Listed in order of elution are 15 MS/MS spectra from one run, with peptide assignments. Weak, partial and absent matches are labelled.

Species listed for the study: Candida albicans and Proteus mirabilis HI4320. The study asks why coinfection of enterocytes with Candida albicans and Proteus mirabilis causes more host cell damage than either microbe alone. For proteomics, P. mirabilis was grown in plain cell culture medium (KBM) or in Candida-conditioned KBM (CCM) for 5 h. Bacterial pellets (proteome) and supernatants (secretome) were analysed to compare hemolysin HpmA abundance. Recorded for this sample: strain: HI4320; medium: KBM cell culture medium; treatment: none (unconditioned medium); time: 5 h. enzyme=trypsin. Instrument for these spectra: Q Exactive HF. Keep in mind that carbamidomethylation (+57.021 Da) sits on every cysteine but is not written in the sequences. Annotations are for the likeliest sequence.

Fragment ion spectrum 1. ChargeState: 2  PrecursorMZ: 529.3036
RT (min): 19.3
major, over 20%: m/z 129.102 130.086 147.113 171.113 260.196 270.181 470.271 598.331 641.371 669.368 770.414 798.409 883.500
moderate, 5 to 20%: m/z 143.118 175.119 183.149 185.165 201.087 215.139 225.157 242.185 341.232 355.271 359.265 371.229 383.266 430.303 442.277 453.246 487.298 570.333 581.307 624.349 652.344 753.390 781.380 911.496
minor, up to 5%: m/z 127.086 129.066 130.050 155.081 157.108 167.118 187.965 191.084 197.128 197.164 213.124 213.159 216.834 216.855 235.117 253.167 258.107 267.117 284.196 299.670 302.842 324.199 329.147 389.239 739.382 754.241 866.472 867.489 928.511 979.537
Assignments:
  129.102 y1-H2O
  130.086 y1-NH3
  147.113 y1
  201.087 int AE
  242.185 y2-H2O
  253.167 b2-NH3
  258.107 int EQ
  260.196 y2
  299.670 b5 2+
  324.199 b3-NH3
  329.147 int AEQ
  341.232 b3
  371.229 y3-H2O
  389.239 y3
  442.277 a4
  453.246 b4-NH3
  470.271 b4
  570.333 a5
  581.307 b5-NH3
  598.331 b5
  641.371 a6
  652.344 b6-NH3
  669.368 b6
  770.414 a7
  781.380 b7-NH3
  798.409 b7
  883.500 a8
  911.496 b8
Ranking:
- RIAEQAELK [99%]
Modifications: none

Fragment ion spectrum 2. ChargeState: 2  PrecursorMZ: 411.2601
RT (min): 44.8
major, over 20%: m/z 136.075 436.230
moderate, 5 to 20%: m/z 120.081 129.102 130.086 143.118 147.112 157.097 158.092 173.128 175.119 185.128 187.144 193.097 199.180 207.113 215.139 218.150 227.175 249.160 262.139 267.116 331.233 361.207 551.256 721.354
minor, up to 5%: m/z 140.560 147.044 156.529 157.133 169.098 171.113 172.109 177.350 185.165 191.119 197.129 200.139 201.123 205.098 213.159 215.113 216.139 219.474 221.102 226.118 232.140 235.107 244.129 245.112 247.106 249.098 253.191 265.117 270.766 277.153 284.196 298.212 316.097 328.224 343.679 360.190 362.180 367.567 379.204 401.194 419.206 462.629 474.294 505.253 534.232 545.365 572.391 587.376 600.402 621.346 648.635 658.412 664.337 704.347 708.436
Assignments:
  129.102 y1-H2O
  130.086 y1-NH3
  136.075 imm(Y)
  147.112 y1
  200.139 y2-H2O
  201.123 y2-NH3
  218.150 y2
  249.160 a2
  277.153 b2
  298.212 int IIA
  328.224 int TII
  331.233 y3
  360.190 b3-H2O
  545.365 y5
Ranking:
- LYTIIAK [95%]
Modifications: none
Another precursor seems to contribute: YALLVDK (2+), giving b2 235.107, y2 262.139, y3 361.207, y4 474.294, y5 587.376, y6 658.412

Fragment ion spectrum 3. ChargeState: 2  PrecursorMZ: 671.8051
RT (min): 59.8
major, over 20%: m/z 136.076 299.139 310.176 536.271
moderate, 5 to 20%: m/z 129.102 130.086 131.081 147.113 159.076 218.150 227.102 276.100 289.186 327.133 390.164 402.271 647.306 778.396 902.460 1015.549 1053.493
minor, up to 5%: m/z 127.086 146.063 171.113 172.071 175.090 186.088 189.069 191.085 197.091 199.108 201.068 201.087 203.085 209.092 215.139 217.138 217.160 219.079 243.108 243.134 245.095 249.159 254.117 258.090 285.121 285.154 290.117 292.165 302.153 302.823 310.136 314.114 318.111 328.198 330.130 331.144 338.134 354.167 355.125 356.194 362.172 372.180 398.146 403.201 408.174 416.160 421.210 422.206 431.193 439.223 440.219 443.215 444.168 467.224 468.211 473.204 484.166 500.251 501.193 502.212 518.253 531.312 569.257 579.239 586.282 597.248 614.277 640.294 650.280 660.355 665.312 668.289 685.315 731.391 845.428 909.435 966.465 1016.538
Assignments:
  129.102 y1-H2O
  130.086 y1-NH3
  131.081 a2
  136.076 imm(Y)
  147.113 y1
  159.076 b2
  175.090 int AM-CO
  189.069 int GM
  191.085 int MS-CO
  199.108 int EP-CO
  201.068 int MS-H2O
  203.085 int AM
  209.092 int EP-H2O
  215.139 int LE-CO
  219.079 int MS
  227.102 int EP
  243.134 int LE
  258.090 int MSG-H2O
  276.100 int MSG
  290.117 b3
  292.165 y2-H2O
  302.153 int GML
  310.176 y2
  390.164 int PEY
  416.160 b5-H2O
  421.210 y3-H2O
  431.193 int GMLE
  439.223 y3
  536.271 y4
  647.306 y5-H2O
  665.312 y5
  778.396 y6
  909.435 y7
  966.465 y8
  1053.493 y9
Ranking:
- SAMSGMLEPEYK [99%]
Modifications: none
Another precursor seems to contribute: YYLGNAEEIAAK (2+), giving y2 218.150, y3 289.186, b2 327.133, y4 402.271, b3 440.219, y5 531.312, y6 660.355, y7 731.391, y9 902.460

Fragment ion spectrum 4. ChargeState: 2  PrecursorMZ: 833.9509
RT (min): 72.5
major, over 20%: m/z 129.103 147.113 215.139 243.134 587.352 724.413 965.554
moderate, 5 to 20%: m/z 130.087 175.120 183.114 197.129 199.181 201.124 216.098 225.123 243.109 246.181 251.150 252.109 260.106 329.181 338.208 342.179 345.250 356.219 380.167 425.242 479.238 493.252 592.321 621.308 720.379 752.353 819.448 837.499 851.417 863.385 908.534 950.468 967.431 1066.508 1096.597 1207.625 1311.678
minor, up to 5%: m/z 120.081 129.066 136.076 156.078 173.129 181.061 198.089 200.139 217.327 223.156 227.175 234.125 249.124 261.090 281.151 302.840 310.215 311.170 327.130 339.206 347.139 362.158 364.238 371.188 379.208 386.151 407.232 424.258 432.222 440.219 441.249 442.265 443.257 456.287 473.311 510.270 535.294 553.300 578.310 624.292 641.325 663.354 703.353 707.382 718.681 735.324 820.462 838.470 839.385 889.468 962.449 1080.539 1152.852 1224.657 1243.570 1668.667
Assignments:
  129.066 int GA
  129.103 y1-H2O
  130.087 y1-NH3
  147.113 y1
  173.129 int LS-CO
  183.114 int LS-H2O
  198.089 int SQ-H2O
  199.181 int LL-CO
  201.124 int LS
  215.139 a2
  216.098 int SQ
  223.156 int LH-CO
  225.123 b2-H2O
  227.175 int LL
  243.109 int NQ
  243.134 b2
  246.181 y2
  251.150 int LH
  252.109 int HN
  260.106 int QM
  311.170 int LSQ-H2O
  329.181 int LSQ
  338.208 b3-H2O
  342.179 int NQV
  345.250 y3
  347.139 int SQM
  356.219 b3
  379.208 int GALH
  380.167 int HNQ
  425.242 b4-H2O
  441.249 int NQVV
  442.265 int LLSQ
  443.257 b4
  456.287 y4-NH3
  473.311 y4
  479.238 int HNQV
  493.252 int LHNQ
  553.300 b5-H2O
  587.352 y5
  707.382 y6-NH3
  724.413 y6
  820.462 y7-NH3
  837.499 y7
  908.534 y8
  965.554 y9
  1080.539 b10
  1096.597 y10
  1207.625 y11-NH3
  1224.657 y11
  1311.678 y12
Ranking:
- ELLSQMGALHNQVVK [99%]
Modifications: none

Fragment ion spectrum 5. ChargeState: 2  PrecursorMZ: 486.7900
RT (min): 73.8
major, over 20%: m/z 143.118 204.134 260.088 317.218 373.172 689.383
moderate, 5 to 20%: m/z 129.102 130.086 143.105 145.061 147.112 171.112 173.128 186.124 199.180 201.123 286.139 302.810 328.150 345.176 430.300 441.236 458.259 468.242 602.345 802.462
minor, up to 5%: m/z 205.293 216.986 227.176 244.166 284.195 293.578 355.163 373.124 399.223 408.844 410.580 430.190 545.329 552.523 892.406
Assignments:
  129.102 y1-H2O
  130.086 y1-NH3
  143.118 a2
  145.061 int SG
  147.112 y1
  171.112 b2
  173.128 int IS-CO
  186.124 y2-H2O
  199.180 int II-CO
  201.123 int IS
  204.134 y2
  227.176 int II
  260.088 int SGD
  284.195 b3
  286.139 int GDL
  317.218 y3
  373.172 int ISGD
  399.223 int GDLL
  430.300 y4
  545.329 y5
  602.345 y6
  689.383 y7
  802.462 y8
Ranking:
- GIISGDLLGK [99%]
Modifications: none

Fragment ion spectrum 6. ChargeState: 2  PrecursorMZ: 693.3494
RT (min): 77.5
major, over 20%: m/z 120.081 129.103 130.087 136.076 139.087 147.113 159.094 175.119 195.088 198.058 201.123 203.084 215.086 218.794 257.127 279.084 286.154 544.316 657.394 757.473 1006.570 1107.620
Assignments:
  136.076 imm(Y)
  175.119 y1
  215.086 b2-CH4SO
  257.127 int GQA
  279.084 b2
  544.316 y5
  1006.570 y9
  1107.620 y10
Ranking:
- M[Oxidation]MTSYVIGQAIR [55%]
- MM[Oxidation]TSYVIGQAIR [35%]
Positional isomers that this scan does not fully resolve.

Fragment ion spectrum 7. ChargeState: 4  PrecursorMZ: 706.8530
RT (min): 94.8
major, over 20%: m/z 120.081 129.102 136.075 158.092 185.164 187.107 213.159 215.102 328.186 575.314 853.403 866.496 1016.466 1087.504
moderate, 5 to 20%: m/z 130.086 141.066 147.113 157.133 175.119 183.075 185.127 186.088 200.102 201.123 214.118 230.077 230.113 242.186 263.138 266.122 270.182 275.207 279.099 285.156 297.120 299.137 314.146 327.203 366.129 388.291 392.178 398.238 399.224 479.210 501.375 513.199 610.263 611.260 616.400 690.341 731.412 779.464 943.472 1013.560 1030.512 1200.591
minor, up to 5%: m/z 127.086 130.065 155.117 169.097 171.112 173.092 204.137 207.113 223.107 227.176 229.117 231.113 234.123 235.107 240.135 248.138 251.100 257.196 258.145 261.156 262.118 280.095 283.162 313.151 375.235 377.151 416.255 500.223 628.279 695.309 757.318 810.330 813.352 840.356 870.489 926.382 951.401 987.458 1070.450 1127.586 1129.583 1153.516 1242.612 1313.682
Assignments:
  120.081 imm(F)
  129.102 y1-H2O
  130.086 y1-NH3
  136.075 imm(Y)
  147.113 y1
  185.164 a2
  213.159 b2
  257.196 y2-H2O
  275.207 y2
  285.156 int VNA
  314.146 int NAQ
  327.203 b3
  366.129 int SYD
  388.291 y3
  392.178 int YDL
  398.238 b4
  479.210 int SYDL
  500.223 int FSQH
  501.375 y4
  513.199 int FSYD
  616.400 y5
  779.464 y6
  866.496 y7
  1013.560 y8
  1153.516 b20-H2O 2+
  1313.682 y11
Ranking:
- LVNAQFSQHQETQADNFSYDLLKK [99%]
Modifications: none
Another precursor seems to contribute: DVLAYYDAETVR (2+), giving y1 175.119, b2 215.102, b3 328.186, y3 375.235, b4 399.224, y5 575.314, y6 690.341, y7 853.403, y8 1016.466, y9 1087.504, y10 1200.591

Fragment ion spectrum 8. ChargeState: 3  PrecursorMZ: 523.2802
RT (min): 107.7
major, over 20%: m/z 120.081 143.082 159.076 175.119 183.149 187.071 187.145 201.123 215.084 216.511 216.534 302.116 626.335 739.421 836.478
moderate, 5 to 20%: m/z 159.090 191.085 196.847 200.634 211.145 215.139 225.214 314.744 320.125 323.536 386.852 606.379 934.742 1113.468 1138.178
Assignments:
  159.076 a2
  175.119 y1
  187.071 b2
  302.116 int SMT-H2O
  320.125 int SMT
  626.335 y6
  739.421 y7
  836.478 y8
Ranking:
- DALSMTIPLGTGVHR [90%]
Modifications: none

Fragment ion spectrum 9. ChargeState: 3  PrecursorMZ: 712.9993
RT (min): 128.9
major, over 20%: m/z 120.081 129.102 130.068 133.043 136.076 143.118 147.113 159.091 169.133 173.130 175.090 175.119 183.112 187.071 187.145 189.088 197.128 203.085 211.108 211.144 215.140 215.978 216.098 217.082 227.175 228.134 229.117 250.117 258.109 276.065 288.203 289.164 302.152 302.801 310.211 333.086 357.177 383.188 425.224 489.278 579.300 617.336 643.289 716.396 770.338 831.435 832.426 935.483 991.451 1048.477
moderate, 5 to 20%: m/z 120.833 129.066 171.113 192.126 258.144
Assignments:
  133.043 imm(C(cam))
  175.090 a2
  175.119 y1
  203.085 b2
  228.134 int AVG
  258.109 int GEA
  289.164 y2
  302.152 b3
  333.086 int GCD
  357.177 int AVGE
  489.278 y4
  617.336 y5
  716.396 y6
  831.435 y7
  991.451 y8
  1048.477 y9
Ranking:
- MAVGEALTNMAGCDVQSLNR [99%]
Modifications: only the fixed ones

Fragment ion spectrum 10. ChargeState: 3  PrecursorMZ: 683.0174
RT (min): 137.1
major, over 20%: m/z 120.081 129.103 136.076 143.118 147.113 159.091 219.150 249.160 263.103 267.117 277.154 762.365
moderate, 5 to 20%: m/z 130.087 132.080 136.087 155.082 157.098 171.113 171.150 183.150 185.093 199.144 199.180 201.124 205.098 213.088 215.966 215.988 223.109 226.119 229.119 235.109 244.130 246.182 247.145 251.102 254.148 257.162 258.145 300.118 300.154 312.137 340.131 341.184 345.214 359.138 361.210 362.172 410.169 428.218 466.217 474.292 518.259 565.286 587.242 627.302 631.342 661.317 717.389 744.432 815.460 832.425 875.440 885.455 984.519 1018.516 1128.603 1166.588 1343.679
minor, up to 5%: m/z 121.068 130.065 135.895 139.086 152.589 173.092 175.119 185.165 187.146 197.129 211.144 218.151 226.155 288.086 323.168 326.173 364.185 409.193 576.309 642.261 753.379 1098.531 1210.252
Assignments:
  129.103 y1-H2O
  130.087 y1-NH3
  136.076 imm(Y)
  147.113 y1
  159.091 imm(W)
  246.182 y2
  249.160 a2
  277.154 b2
  300.118 int SPD
  326.173 int PID
  341.184 int PDK
  361.210 y3
  364.185 b3
  474.292 y4
  627.302 int PIDSVD
  717.389 y6
  832.425 y7
  1018.516 y9
  1098.531 b10-H2O
  1343.679 y12
Ranking:
- LYSPDKPIDSVDGWIDVK [99%]
Modifications: none

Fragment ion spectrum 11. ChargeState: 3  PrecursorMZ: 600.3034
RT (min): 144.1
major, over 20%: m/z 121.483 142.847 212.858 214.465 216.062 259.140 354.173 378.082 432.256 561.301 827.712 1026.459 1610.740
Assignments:
  259.140 y2-NH3
  432.256 y4
  561.301 y5
  1026.459 b8
Ranking:
- RDFTYVEDIVEGVTR [60%]

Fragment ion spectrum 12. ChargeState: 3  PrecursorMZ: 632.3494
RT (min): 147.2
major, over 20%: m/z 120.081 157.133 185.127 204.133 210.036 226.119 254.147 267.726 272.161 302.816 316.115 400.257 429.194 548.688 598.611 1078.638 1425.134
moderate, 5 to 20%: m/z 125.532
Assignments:
  157.133 a2
  185.127 b2
  204.133 y2
  272.161 int GIT
  316.115 int GEE
  400.257 y4
Ranking:
- AIGEELCPQLGITIPVGK [60%]

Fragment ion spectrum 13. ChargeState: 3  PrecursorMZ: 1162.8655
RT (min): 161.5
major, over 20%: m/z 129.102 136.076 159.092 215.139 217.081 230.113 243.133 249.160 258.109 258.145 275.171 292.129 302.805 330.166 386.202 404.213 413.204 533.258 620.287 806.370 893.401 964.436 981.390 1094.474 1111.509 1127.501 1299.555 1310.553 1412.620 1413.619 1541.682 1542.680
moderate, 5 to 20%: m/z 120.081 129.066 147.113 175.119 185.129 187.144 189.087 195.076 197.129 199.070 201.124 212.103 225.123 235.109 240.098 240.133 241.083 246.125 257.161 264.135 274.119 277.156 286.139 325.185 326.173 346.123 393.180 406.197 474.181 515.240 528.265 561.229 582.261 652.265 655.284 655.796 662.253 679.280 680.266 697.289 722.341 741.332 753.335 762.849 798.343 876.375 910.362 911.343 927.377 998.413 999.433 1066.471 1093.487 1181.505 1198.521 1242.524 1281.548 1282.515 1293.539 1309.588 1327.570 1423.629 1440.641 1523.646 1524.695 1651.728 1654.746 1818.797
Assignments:
  129.102 y1-H2O
  136.076 imm(Y)
  147.113 y1
  159.092 imm(W)
  185.129 int AL
  187.144 int LT-CO
  189.087 int ST
  197.129 int LT-H2O
  199.070 int ES-H2O
  201.124 int LS
  215.139 int LT
  217.081 int ES
  225.123 int EL-H2O
  230.113 a2
  235.109 int YA
  240.098 b2-H2O
  241.083 b2-NH3
  243.133 int EL
  246.125 int SW-CO
  249.160 int YL-CO
  257.161 y2-H2O
  258.109 b2
  258.145 y2-NH3
  264.135 int QY-CO
  274.119 int SW
  275.171 y2
  277.156 int YL
  286.139 int LGD
  292.129 int QY
  330.166 int LSE
  346.123 int SEE
  386.202 y3-H2O
  404.213 y3
  406.197 int YLE
  474.181 int SEEQ
  515.240 y4-H2O
  533.258 y4
  620.287 y5
  655.284 b12-H2O 2+
  679.280 b6-H2O
  680.266 b6-NH3
  697.289 b6
  762.849 b14-NH3 2+
  798.343 b7
  806.370 y6
  876.375 y7-NH3
  893.401 y7
  910.362 b8-NH3
  927.377 b8
  964.436 y8
  981.390 b9-NH3
  998.413 b9
  1093.487 b10-H2O
  1094.474 b10-NH3
  1111.509 b10
  1127.501 y9
  1181.505 b11-NH3
  1198.521 b11
  1242.524 y10
  1281.548 y11-H2O
  1282.515 y11-NH3
  1299.555 y11
  1310.553 b12-NH3
  1327.570 b12
  1412.620 y12
  1413.619 y12 isotope
  1423.629 b13-NH3
  1440.641 b13
  1523.646 y13-H2O
  1524.695 b14-NH3
  1541.682 b14
  1542.680 b14 isotope
  1651.728 b15-H2O
  1654.746 y14
Ranking:
- QESTNHTEALSELTQYLELGDYASWSEEQK [99%]
Modifications: none

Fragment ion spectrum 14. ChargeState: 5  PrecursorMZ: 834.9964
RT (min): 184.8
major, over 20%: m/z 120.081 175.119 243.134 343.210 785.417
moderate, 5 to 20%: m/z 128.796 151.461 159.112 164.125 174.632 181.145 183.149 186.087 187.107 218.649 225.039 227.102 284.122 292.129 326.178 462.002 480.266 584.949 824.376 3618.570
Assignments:
  120.081 imm(F)
  159.112 int SV-CO
  175.119 y1
  187.107 int SV
  227.102 int PE
  243.134 b2
  284.122 int GPE
  292.129 int GFS
  326.178 y3-NH3
  343.210 y3
  480.266 y4
  785.417 y7
  824.376 b7
Ranking:
- IETFFGELGFSVESGPEIEDDYHNFDALNIPAHHPAR [60%]

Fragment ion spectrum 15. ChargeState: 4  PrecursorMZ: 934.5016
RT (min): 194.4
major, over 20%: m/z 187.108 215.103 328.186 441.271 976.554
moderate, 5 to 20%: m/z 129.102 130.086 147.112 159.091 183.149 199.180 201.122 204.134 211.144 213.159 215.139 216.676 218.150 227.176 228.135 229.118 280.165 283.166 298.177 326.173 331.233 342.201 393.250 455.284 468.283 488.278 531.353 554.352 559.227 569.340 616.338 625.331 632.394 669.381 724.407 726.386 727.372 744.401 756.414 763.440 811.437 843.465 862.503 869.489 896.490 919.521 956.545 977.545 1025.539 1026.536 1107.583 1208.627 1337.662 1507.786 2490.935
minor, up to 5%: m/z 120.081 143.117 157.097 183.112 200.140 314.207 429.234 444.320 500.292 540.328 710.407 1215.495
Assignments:
  129.102 y1-H2O
  130.086 y1-NH3
  147.112 y1
  159.091 imm(W)
  187.108 y2-NH3
  201.122 a2
  204.134 y2
  228.135 int AGV
  229.118 b2
  280.165 y6 2+
  298.177 a3
  314.207 int SIL
  326.173 b3
  328.186 int DLV
  429.234 int VLTD
  441.271 int DLVL
  488.278 y5
  616.338 y7
  625.331 b5
  724.407 b6
  727.372 y8-NH3
  744.401 y8
  811.437 b7
  843.465 y9
  956.545 y10
  977.545 y20 2+
  1025.539 b9
  1026.536 b9 isotope
Ranking:
- LDPIWVSDVENISSILAGVLTDNDLVLVQGAGNIGK [90%]
Modifications: none